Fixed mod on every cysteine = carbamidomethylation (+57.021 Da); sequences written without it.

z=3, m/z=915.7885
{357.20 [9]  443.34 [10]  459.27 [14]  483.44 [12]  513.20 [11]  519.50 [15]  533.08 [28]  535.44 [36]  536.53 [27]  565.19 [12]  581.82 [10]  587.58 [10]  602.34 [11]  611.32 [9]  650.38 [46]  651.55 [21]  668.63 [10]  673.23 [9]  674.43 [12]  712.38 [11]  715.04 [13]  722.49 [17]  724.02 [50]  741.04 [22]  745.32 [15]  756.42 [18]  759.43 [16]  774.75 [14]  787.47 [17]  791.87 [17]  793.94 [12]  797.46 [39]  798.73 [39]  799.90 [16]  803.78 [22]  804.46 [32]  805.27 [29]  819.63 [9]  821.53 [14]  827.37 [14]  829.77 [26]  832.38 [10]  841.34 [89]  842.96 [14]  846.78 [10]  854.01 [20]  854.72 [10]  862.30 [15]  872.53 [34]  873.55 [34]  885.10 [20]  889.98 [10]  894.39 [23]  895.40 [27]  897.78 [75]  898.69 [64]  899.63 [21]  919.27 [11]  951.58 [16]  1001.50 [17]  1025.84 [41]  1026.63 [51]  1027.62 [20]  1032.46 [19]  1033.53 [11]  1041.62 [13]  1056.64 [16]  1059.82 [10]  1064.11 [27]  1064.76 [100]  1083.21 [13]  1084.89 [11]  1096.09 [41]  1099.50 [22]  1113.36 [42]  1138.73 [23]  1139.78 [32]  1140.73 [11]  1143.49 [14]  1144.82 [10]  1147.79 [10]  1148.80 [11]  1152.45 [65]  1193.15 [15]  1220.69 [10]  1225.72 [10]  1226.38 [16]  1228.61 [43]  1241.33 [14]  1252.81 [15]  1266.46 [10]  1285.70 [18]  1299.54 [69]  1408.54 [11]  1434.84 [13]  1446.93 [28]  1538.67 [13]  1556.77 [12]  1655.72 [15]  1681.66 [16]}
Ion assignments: y10 (1064.76) | b15++ (841.34) | b11 (1299.54) | b21++ (1152.45) | y14++ (724.02) | y6-H2O or b11++ (650.38) | b10 (1228.61) | b20++ (1096.09) | y10++ (533.08) | y14 (1446.93) | b8-H2O (895.40) | b9 (1099.50) | b14++ (791.87) | y7-NH3 (722.49) | y19++ (1001.50) | y15++ (759.43) | b22++ (1226.38) | b15 (1681.66) | b6 (745.32) | y8 (854.72) | y6 (668.63) | b16++ (889.98) | y12++ (611.32)
Call: QCPIMDPAWEAPEGVPIDAIIFGGR(+6.02)
Confidence: high
Modified residues: a heavy SILAC label on R25
Monoisotopic mass: 2744.3398 Da
Precursor mass error: +1.4 ppm
Bond coverage: 13 of 24
Taxon: Mus musculus
Neutral mass: 2744.344 Da
Order not fixed by the main ion series: Q1-D6, P7-W9, P12-E13, D18-A19, G23-R25

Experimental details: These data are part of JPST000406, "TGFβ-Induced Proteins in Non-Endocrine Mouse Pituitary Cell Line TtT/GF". The analysed material came from Mus musculus. Peptides were produced with trypsin as the protease. Acquisition was done on LTQ Orbitrap. Fragment masses are of low resolution, good to about 0.5 m/z.